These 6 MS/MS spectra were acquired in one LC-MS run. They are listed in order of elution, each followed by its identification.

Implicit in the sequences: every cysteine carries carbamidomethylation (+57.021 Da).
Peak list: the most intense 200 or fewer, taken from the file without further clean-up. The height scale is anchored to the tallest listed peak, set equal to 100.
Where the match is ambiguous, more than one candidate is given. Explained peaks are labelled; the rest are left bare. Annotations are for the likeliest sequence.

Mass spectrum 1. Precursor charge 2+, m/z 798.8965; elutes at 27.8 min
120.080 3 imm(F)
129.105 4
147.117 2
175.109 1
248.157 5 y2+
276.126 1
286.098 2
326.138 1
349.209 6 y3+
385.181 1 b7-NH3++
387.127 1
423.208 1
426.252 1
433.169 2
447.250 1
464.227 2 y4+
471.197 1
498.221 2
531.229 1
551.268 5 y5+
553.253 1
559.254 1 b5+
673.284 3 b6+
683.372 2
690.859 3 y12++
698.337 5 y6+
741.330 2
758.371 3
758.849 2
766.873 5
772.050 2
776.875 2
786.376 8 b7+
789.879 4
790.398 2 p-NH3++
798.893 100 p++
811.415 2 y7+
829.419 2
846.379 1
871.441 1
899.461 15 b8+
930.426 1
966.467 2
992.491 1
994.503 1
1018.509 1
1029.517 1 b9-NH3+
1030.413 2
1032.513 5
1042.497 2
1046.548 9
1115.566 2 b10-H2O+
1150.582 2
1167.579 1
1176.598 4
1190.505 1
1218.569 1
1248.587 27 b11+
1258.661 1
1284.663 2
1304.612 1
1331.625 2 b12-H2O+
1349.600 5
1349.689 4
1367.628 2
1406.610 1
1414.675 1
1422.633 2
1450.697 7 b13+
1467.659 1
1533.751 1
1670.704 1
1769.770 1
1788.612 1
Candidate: SEGERNLLFSDTTK - confident, 99%
Order taken from the database: S1-E2, G3-R5

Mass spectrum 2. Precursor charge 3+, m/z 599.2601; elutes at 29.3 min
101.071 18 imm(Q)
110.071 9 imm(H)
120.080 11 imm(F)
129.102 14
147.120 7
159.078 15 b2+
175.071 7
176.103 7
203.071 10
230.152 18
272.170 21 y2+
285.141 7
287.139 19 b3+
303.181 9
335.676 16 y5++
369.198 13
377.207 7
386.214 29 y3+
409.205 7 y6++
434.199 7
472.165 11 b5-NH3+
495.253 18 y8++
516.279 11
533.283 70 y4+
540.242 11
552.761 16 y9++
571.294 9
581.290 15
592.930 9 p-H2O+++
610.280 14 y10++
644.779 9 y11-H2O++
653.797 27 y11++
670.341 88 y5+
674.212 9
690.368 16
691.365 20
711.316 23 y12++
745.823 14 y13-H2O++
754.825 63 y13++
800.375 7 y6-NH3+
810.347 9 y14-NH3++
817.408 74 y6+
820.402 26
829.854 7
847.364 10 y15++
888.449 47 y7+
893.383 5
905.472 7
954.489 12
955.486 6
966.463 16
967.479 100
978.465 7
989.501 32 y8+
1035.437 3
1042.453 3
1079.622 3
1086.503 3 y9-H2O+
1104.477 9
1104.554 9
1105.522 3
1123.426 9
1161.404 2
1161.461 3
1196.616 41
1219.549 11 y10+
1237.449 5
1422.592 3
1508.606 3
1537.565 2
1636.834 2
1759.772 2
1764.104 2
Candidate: TGQSDSDDTAFHFNPR via the M+1 peak - probable, 90%
Order taken from the database: P15-R16

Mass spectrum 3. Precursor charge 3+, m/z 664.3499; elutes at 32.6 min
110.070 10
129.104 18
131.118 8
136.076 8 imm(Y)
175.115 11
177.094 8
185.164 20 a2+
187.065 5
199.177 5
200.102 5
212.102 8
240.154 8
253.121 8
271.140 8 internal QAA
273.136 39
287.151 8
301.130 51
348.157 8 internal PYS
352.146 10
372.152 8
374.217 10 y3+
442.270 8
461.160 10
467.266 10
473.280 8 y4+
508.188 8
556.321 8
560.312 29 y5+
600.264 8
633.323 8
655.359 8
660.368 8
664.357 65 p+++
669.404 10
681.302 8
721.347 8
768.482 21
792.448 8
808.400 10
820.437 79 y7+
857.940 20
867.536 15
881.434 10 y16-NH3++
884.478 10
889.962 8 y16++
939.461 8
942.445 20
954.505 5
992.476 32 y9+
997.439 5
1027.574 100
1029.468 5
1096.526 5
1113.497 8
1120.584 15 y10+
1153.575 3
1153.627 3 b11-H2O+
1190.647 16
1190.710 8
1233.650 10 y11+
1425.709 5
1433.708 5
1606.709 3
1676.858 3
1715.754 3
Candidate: LVQAAQM[Oxidation]LKGDPYSVQAR - probable, 90%
Order taken from the database: L1-V2, Q3-M7, G10-D11, P12-Y13, Q16-R18

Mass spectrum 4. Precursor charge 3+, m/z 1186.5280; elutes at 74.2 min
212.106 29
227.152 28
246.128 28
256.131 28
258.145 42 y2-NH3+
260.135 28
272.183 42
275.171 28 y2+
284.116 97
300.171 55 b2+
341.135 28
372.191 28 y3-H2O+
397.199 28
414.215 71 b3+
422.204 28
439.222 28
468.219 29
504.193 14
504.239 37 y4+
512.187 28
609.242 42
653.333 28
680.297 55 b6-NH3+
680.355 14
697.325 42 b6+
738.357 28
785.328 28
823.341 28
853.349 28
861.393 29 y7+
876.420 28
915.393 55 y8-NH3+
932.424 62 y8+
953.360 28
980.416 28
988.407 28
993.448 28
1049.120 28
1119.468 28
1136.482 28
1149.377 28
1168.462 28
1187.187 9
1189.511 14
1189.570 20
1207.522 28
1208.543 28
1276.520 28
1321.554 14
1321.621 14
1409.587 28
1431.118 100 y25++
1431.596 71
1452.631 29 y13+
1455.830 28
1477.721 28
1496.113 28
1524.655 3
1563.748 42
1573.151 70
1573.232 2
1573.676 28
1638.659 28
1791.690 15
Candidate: LWNPGEPNNLESSEHCIQMNFGAAGNWNDQK - probable, 90%
Order taken from the database: L1-W2, P4-E6, P7-Q18, M19-A23, G25-W27, N28-D29, Q30-K31

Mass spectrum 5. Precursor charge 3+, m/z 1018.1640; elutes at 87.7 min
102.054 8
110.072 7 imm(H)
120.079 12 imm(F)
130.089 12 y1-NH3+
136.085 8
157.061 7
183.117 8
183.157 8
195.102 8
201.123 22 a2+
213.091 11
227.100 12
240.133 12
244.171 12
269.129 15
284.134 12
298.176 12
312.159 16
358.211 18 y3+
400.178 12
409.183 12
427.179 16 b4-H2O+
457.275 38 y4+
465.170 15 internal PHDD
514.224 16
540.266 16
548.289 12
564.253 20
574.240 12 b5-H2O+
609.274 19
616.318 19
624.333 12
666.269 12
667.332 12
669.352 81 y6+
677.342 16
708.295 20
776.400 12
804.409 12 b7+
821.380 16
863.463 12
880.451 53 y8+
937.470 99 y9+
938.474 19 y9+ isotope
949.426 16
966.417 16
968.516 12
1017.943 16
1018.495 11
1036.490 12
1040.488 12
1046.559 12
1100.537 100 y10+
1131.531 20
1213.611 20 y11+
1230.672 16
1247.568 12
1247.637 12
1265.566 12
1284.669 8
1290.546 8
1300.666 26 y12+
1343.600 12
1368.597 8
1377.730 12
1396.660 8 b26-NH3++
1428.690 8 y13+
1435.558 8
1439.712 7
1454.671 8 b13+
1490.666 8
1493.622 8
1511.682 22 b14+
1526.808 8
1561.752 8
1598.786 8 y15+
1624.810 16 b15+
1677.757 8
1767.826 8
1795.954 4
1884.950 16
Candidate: DIDTFVLPHDDVSGIQSLYGPNPDVNPK - probable, 90%
Order taken from the database: D1-L7, P8-S13, P21-N22, P23-D24, N26-K28

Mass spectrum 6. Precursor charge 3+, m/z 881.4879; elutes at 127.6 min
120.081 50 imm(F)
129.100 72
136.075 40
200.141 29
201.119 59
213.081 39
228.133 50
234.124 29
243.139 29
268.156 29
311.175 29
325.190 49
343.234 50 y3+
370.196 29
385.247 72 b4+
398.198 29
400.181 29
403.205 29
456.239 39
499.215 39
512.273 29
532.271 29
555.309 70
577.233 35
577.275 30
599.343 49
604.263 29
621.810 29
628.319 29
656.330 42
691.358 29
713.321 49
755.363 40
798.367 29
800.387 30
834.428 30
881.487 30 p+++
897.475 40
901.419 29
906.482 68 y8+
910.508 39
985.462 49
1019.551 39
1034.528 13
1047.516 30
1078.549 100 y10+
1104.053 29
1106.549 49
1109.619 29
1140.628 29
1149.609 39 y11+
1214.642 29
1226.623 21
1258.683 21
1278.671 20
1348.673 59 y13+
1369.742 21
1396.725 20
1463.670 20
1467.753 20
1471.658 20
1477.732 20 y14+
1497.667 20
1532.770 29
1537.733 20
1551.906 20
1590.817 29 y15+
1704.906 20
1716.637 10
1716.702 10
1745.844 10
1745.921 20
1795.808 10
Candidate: GLLTPGTSLVLLEAQAATGFMIDPVK - probable, 90%
Order taken from the database: G1-T4, P5-L11, A14-Q15, A17-T18, G19-D23, P24-K26

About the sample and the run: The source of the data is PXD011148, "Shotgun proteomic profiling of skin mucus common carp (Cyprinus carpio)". organism=Cyprinus carpio. Protein cleavage by trypsin. Instrument of acquisition: TripleTOF 5600.